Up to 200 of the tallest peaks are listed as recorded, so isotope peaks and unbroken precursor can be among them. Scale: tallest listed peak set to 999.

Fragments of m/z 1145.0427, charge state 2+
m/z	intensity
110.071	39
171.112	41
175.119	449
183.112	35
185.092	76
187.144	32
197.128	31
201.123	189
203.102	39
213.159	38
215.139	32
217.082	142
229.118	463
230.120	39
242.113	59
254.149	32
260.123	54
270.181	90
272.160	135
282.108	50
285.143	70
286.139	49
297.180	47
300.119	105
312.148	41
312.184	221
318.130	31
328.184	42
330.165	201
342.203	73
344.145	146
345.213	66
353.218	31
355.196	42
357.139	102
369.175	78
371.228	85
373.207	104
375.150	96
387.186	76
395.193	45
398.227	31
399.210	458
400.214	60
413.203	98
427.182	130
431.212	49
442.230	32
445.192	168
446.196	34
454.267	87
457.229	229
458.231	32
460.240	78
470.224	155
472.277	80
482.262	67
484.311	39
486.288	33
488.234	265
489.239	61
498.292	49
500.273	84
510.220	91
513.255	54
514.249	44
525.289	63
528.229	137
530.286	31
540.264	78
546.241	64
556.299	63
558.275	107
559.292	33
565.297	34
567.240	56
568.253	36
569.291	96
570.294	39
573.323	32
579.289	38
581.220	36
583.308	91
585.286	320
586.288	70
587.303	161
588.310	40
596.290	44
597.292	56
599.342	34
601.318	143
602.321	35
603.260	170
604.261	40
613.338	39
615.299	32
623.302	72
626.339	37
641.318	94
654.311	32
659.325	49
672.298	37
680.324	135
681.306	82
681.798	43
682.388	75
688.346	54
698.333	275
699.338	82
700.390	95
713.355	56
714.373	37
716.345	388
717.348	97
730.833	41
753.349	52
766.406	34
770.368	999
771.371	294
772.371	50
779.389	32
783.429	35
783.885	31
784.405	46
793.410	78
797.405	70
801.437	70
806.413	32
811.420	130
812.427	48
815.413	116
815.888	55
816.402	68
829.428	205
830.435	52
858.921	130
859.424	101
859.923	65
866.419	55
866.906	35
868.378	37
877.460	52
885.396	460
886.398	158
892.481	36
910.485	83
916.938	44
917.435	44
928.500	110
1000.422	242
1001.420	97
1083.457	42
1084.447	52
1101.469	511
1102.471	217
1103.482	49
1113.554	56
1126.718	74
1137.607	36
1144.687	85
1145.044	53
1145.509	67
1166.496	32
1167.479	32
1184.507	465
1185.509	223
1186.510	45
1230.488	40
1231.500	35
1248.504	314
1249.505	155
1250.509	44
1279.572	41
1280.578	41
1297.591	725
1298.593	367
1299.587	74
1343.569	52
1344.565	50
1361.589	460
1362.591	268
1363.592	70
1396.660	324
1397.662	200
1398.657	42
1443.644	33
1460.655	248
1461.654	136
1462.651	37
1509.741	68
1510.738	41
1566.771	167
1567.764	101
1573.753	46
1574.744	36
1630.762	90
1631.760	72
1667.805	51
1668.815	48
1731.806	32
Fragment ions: 175.119 (y(1)), 399.210 (y(3)), 585.286 (y(4)), 770.368 (y(6)), 885.396 (y(7)), 1000.422 (y(8)), 1101.469 (y(9)), 1248.504 (y(10)), 1361.589 (y(11)), 1460.655 (y(12)), 730.833 (y(12)^2), 1573.753 (y(13)), 1630.762 (y(14)), 815.888 (y(14)^2), 1731.806 (y(15)), 916.938 (y(16)^2), 229.118 (b(2)), 342.203 (b(3)), 457.229 (b(4)), 558.275 (b(5)), 659.325 (b(6)), 716.345 (b(7)), 829.428 (b(8)), 928.500 (b(9)), 753.349 (y(6)-17), 1083.457 (y(9)-18), 1084.447 (y(9)-17), 1184.507 (y(10)-64), 1230.488 (y(10)-18), 1297.591 (y(11)-64), 1343.569 (y(11)-18), 672.298 (y(11)-18^2), 1396.660 (y(12)-64), 1509.741 (y(13)-64), 1566.771 (y(14)-64), 783.885 (y(14)-64^2), 1667.805 (y(15)-64), 540.264 (b(5)-18), 641.318 (b(6)-18), 698.333 (b(7)-18), 811.420 (b(8)-18), 910.485 (b(9)-18), 201.123 (a(2)), 530.286 (a(5)), 688.346 (a(7)), 801.437 (a(8)), 1145.044 (precursor^2), 171.112 (internal GL), 185.092 (internal TT-18), 203.102 (internal TT), 213.159 (internal LV), 217.082 (internal DT), 242.113 (internal TTG-18), 254.149 (internal TGL-18), 260.123 (internal TTG), 270.181 (internal GLV), 272.160 (internal TGL), 300.119 (internal DTT-18), 318.130 (internal DTT), 330.165 (internal IDT), 344.145 (internal DID), 371.228 (internal TGLV), 373.207 (internal TTGL), 375.150 (internal DTTG), 431.212 (internal IDTT), 445.192 (internal DIDT), 110.071 (imm. H), 230.120 (b(2) isotope), 400.214 (y(3) isotope), 446.196 (internal DIDT isotope), 458.231 (b(4) isotope), 586.288 (y(4) isotope), 699.338 (b(7)-18 isotope), 717.348 (b(7) isotope), 771.371 (y(6) isotope), 772.371 (y(6) 2nd isotope), 812.427 (b(8)-18 isotope), 830.435 (b(8) isotope), 886.398 (y(7) isotope), 917.435 (y(16)^2 isotope), 1001.420 (y(8) isotope), 1102.471 (y(9) isotope), 1103.482 (y(9) 2nd isotope), 1185.509 (y(10)-64 isotope), 1186.510 (y(10)-64 2nd isotope), 1231.500 (y(10)-18 isotope), 1249.505 (y(10) isotope), 1250.509 (y(10) 2nd isotope), 1298.593 (y(11)-64 isotope), 1299.587 (y(11)-64 2nd isotope), 1344.565 (y(11)-18 isotope), 1362.591 (y(11) isotope), 1363.592 (y(11) 2nd isotope), 1397.662 (y(12)-64 isotope), 1398.657 (y(12)-64 2nd isotope), 1461.654 (y(12) isotope), 1462.651 (y(12) 2nd isotope), 1510.738 (y(13)-64 isotope), 1567.764 (y(14)-64 isotope), 1574.744 (y(13) isotope), 1631.760 (y(14) isotope), 1668.815 (y(15)-64 isotope)
Rank 1: LDIDTTGLVLM(ox)TDDGQWSHR - 99%
Elemental formula: C97H153N27O35S
Calculated monoisotopic mass: 2288.0743 Da
Precursor mass error: -1.5 ppm
Cleavages seen: 16 of 19
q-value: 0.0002
Precursor neutral mass: 2288.071 Da
Order not fixed by the main ion series: L1-D2, G15-Q16, S18-H19

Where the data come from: The protease used was trypsin. Fragmentation was carried out by HCD, with Q Exactive HF as the instrument.